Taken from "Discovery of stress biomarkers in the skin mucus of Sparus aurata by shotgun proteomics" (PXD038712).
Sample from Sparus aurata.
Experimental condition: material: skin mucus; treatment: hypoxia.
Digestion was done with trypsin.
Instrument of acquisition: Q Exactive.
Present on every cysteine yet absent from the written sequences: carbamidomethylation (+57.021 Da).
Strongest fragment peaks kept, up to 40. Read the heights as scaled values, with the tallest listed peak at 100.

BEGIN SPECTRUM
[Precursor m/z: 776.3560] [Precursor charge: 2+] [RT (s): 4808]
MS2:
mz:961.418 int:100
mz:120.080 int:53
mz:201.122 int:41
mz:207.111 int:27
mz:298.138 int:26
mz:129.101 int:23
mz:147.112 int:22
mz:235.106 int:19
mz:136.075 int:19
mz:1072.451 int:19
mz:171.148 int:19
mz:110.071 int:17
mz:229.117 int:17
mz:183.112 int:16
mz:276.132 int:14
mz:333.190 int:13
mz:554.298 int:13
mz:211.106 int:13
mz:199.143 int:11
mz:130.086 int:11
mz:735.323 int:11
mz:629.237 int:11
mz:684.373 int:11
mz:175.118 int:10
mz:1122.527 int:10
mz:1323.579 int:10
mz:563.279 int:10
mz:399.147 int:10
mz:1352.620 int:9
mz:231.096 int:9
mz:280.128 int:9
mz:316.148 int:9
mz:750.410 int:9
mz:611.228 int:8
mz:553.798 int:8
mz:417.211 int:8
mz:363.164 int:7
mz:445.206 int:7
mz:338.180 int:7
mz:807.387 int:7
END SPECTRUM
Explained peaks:
y1 147.112
y2 333.190
y4 563.279
y6 735.323
y8 961.418
y11 1323.579
b2 229.117
b3 316.148
y1-H2O 129.101
y1-NH3 130.086
b2-H2O 211.106
b3-H2O 298.138
b4-H2O 445.206
b10-H2O 1072.451
a2 201.122
int(SF-CO) 207.111
int(TE) 231.096
int(SF) 235.106
int(FQ) 276.132
int(SFQ) 363.164
int(PEGD) 399.147
int(PEGDTE) 629.237
imm(F) 120.080
Call: EVSFQPEGDTEWK, 0.90
Modified residues: none; Molecular formula: C69H98N16O25; Calculated mass: 1550.6889 Da; Backbone bonds with an ion: 7 of 12; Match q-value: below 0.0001; Source protein: Complement component 1 Q subcomponent-binding protein, mitochondrial (C1QBP, A0A671TRC9); Position in protein: 214-226; Protein's organism: Sparus aurata; Order not shown by the fragments: E1-V2, F4-Q5, P6-E7, G8-D9, T10-E11